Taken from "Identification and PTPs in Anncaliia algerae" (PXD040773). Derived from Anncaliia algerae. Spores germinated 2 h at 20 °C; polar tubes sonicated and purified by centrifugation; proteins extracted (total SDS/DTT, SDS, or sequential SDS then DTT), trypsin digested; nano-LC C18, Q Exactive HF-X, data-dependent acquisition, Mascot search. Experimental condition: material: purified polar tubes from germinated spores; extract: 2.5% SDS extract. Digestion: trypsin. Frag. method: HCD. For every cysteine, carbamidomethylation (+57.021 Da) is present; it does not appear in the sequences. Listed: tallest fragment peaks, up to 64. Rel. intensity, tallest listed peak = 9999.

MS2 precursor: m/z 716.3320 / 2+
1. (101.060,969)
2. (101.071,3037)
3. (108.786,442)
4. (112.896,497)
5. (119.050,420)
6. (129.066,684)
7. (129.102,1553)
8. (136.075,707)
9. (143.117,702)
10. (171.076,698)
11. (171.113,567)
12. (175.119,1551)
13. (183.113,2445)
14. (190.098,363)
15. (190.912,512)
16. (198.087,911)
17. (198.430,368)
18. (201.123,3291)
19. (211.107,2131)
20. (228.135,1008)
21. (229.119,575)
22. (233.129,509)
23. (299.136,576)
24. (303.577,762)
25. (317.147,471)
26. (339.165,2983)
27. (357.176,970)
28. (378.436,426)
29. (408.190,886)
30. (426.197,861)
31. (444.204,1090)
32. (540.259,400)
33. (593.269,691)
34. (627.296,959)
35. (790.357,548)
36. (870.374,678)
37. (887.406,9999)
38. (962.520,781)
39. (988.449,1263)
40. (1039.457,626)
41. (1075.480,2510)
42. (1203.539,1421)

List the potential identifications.
EVQSTPYSSMFR [99%]

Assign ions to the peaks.
175.119 y1, 540.259 y4, 627.296 y5, 790.357 y6, 887.406 y7, 988.449 y8, 1075.480 y9, 1203.539 y10, 229.119 b2, 357.176 b3, 444.204 b4, 870.374 y7-NH3, 593.269 y10-H2O++, 211.107 b2-H2O, 339.165 b3-H2O, 426.197 b4-H2O, 201.123 a2, 228.135 int VQ, 299.136 int QST-H2O, 317.147 int QST, 101.071 imm. Q, 136.075 imm. Y

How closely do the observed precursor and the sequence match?
The error is -0.4 ppm, given a calculated m/z of 716.3323.

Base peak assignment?
At m/z 887.406 the ion is y7, which denotes the last 7 residues (PYSSMFR), charge 1+.

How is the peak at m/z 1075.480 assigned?
m/z 1075.480 represents y9, namely the last 9 residues (STPYSSMFR), charge 1+.